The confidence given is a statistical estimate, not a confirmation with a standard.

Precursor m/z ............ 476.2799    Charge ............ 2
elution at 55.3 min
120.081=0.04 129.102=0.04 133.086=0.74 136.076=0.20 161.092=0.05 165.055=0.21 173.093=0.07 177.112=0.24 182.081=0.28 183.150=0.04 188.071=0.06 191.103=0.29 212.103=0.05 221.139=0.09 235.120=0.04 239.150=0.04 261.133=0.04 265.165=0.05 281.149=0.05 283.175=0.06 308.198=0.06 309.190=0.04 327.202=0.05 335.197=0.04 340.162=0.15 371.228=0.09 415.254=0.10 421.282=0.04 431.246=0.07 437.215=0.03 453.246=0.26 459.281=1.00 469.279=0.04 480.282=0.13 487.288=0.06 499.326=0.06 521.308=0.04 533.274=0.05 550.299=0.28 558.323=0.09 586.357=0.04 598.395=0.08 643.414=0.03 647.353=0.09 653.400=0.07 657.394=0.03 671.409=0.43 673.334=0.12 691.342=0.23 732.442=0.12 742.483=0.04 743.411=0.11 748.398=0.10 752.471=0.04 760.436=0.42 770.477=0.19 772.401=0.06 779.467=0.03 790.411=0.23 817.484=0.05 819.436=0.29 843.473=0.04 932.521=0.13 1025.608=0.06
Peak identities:
immonium Y	136.076
b(2)	173.093
y(1)	182.081
y(2)	281.149
b(7)-H2O++	327.202
b(5)-H2O	469.279
b(5)	487.288
b(6)	558.323
a(7)	643.414
b(7)-H2O	653.400
b(7)	671.409
a(8)	742.483
b(8)-H2O	752.471
b(8)	770.477
y(7)	779.467
Ranking:
1) ATSKVALVY | high, 99%
Modified residues: none
Monoisotopic mass: 950.5437 Da
Bond coverage: 5 of 8
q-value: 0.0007
From protein: ATP synthase F(1) complex subunit beta, mitochondrial (ATP5F1B, P06576)
Probably co-isolated: IPNQPPLTA/2 at m/z 475.77, with y(2) 191.103, b(4) 453.246, b(5) 550.299, b(6) 647.353, b(7) 760.436

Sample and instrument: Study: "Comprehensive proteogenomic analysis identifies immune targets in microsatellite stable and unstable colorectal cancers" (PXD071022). Material from Homo sapiens was analysed. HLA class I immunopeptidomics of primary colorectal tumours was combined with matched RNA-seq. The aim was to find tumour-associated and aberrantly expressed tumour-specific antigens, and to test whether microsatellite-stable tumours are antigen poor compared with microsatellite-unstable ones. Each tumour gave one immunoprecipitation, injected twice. Experimental condition: material: primary tumor tissue (colon); clinical group: colorectal adenocarcinoma; extract: HLA class I peptides (W6/32 immunoprecipitation). The peptides were measured without protease digestion. The instrument was Orbitrap Ascend.